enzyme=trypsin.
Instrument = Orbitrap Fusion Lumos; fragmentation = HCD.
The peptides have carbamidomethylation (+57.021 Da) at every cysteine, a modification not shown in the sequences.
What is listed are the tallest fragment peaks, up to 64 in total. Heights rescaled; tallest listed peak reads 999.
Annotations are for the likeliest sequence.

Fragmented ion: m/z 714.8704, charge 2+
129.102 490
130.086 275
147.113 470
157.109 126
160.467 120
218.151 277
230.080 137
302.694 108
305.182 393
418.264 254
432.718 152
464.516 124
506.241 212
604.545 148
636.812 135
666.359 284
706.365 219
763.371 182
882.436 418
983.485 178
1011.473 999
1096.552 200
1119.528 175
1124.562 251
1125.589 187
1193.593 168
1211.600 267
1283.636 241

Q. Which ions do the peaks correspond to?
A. y1-H2O 129.102; y1-NH3 130.086; y1 147.113; y2 218.151; y3 305.182; y4 418.264; b8-H2O++ 432.718; b9++ 506.241; y12++ 636.812; b6 666.359; p-NH3++ 706.365; y7 763.371; b8 882.436; a9 983.485; b9 1011.473; b10 1124.562; b11-H2O 1193.593; b11 1211.600

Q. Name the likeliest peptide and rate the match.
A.
  RPPISDSEELSAK (confidence 99%)

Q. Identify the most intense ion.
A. Assignment for m/z 1011.473: b9, i.e. the first 9 residues (RPPISDSEE), charge 1+.

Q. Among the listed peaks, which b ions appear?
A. b6, b8, b9, b10 and b11.